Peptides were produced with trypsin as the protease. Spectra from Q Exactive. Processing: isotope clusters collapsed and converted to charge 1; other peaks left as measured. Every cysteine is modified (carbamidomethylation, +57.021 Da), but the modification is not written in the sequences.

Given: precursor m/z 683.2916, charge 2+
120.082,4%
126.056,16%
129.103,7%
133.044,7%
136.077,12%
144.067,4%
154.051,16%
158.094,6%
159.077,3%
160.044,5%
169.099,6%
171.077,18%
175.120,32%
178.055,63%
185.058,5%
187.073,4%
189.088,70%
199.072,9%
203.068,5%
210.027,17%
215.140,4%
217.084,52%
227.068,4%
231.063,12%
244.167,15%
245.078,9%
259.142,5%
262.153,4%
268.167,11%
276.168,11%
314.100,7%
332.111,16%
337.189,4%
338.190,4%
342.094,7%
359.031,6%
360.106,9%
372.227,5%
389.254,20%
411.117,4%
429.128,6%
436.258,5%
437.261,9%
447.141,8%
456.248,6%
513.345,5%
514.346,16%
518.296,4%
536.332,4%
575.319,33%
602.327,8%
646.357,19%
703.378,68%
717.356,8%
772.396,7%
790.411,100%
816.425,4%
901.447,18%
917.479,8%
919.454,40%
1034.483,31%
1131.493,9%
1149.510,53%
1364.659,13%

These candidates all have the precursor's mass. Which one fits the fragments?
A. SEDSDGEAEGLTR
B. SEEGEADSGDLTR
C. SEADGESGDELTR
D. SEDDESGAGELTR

Best fit: D

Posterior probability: 99%
Peak annotations: y1-NH3 (158.094), internal GE-CO (159.077), y1 (175.120), internal GE (187.073), a2 (189.088), b2-H2O (199.072), internal DD-CO (203.068), internal LT (215.140), b2 (217.084), internal ED-H2O (227.068), internal DD (231.063), internal ED (245.078), y2-NH3 (259.142), y2 (276.168), b3-H2O (314.100), b3 (332.111), internal EDD-H2O (342.094), internal EDD (360.106), y3-NH3 (372.227), y3 (389.254), b4-H2O (429.128), b4 (447.141), y4 (518.296), y5 (575.319), y6 (646.357), y7 (703.378), y8-H2O (772.396), y8 (790.411), y9-H2O (901.447), y9 (919.454), y10 (1034.483), y11-H2O (1131.493), y11 (1149.510)